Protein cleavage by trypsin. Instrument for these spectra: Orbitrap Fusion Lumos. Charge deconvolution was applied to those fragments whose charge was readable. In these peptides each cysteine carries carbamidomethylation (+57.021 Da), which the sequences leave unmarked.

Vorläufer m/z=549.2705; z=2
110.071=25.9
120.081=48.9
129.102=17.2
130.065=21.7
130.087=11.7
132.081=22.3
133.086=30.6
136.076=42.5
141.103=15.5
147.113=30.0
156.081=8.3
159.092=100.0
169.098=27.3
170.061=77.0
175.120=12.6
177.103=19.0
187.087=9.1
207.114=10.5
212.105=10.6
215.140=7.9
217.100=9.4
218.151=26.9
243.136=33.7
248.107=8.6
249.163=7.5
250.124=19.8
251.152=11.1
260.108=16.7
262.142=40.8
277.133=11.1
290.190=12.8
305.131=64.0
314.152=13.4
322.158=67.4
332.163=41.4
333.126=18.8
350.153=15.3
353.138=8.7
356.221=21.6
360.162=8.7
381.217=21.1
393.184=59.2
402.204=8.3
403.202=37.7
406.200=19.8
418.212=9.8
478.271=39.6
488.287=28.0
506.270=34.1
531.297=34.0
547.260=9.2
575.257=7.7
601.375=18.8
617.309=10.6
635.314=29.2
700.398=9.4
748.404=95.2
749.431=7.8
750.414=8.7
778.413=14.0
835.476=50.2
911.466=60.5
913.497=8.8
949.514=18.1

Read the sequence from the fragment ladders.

At charge 2+, a precursor m/z of 549.2705 gives a neutral mass of 1096.526 Da.

y series read C-terminus first; origin at water plus a proton (19.018):
y1 147.113: +128.095 = K
y2 262.142: +115.029 = D
y3 393.184: +131.042 = M
y4 506.270: +113.086 = L/I
y5 635.314: +129.044 = E
y6 748.404: +113.090 = L/I
y7 911.466: +163.062 = Y
What remains between the final y ion and the whole peptide (MH+)? 186.07 = W

The matched sequence, WYLEIMDK, has a theoretical mass of 1096.526 Da. The steps do not tell L from I, so the letters chosen there are not shown by the ladders.

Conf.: 0.99
Fragment assignments: 129.102 y1-H2O | 130.087 y1-NH3 | 136.076 Y immonium | 147.113 y1 | 159.092 W immonium | 262.142 y2 | 322.158 a2 | 350.153 b2 | 356.221 internal-LEI | 360.162 internal-IMD | 393.184 y3 | 406.200 internal-YLE | 506.270 y4 | 617.309 y5-H2O | 635.314 y5 | 748.404 y6 | 911.466 y7